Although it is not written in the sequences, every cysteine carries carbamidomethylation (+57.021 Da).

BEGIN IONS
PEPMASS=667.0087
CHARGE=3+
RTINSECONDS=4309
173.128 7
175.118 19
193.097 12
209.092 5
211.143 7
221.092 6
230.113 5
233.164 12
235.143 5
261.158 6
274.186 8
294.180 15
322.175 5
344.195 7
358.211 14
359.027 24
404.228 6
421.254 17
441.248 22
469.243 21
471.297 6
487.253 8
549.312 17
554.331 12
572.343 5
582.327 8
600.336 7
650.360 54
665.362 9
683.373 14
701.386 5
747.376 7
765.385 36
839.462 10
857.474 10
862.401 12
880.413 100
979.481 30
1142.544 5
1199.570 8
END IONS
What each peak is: {"y_1": 175.118, "y_2": 274.186, "y_3": 421.254, "y_4": 549.312, "y_5": 650.360, "y_6": 765.385, "y_7": 880.413, "y_8": 979.481, "y_9": 1142.544, "y_10": 1199.570, "b_4": 487.253, "b_5": 600.336, "b_6": 701.386, "b_8": 857.474, "y_3-NH3": 404.228, "y_6-H2O": 747.376, "y_7-H2O": 862.401, "b_2-H2O": 209.092, "b_3-H2O": 322.175, "b_4-H2O": 469.243, "b_5-H2O": 582.327, "b_6-H2O": 683.373, "b_8-H2O": 839.462, "a_5": 572.343, "int GY-CO": 193.097, "int PL": 211.143, "int GY": 221.092, "int TQ": 230.113, "int LF-CO": 233.164, "int LF": 261.158, "int PLF": 358.211, "int PLFI": 471.297}
Interpretation: EPLFITVGYVDDTQFVR
ID confidence: 99%
Elemental formula: C93H139N21O28; Error: -2.8 ppm; Explained intensity: 83%; Precursor neutral mass: 1998.004 Da

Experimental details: The sample analysed here came from Bos taurus. Recorded for this sample: strain: TBL20 (BL20 infected with Theileria annulata Hissar); material: extracellular vesicles from culture supernatant; treatment: Theileria annulata infection; time: 12 hours conditioning; medium: RPMI with 20% EV-depleted fetal calf serum; extract: ultracentrifugation EV pellet, tryptic digest. Digested with trypsin. Instrument for these spectra: Q Exactive.